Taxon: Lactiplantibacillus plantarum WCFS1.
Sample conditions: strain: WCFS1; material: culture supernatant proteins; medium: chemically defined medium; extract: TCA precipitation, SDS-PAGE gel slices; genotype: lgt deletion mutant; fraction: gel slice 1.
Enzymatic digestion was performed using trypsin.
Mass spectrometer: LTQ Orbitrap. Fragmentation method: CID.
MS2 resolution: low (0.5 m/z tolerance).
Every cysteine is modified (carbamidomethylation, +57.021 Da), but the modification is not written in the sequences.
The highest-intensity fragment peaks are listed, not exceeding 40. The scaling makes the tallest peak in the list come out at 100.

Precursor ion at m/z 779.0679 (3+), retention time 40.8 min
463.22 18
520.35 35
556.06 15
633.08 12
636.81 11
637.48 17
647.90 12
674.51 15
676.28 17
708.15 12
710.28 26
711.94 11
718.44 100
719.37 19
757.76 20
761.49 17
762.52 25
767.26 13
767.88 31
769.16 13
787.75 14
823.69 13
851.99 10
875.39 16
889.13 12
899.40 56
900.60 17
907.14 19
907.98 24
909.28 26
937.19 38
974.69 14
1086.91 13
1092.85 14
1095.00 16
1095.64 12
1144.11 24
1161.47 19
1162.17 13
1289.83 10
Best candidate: ASDGN[Deamidated]IDLIYVGQNLQIGGSATK - 0.50 / ASDGNIDLIYVGQNLQ[Deamidated]IGGSATK - 0.10 / ASDGNIDLIYVGQ[Deamidated]NLQIGGSATK - 0.10 / ASDGNIDLIYVGQN[Deamidated]LQIGGSATK - 0.10
Localization is not certain.
Fragment annotation (best match):
463.22 18 y5
520.35 35 y6
556.06 15 unknown
633.08 12 unknown
636.81 11 y13(2+)
637.48 17 unknown
647.90 12 unknown
674.51 15 b13(2+) or b7
676.28 17 unknown
708.15 12 unknown
710.28 26 unknown
711.94 11 unknown
718.44 100 y14(2+)
719.37 19 unknown
757.76 20 unknown
761.49 17 y8
762.52 25 unknown
767.26 13 unknown
767.88 31 unknown
769.16 13 unknown
787.75 14 unknown
823.69 13 unknown
851.99 10 b16(2+)
875.39 16 unknown
889.13 12 y17(2+)
899.40 56 b17-H2O(2+)
900.60 17 unknown
907.14 19 unknown
907.98 24 unknown
909.28 26 unknown
937.19 38 b18(2+)
974.69 14 unknown
1086.91 13 unknown
1092.85 14 unknown
1095.00 16 b22(2+)
1095.64 12 unknown
1144.11 24 unknown
1161.47 19 unknown
1162.17 13 unknown
1289.83 10 unknown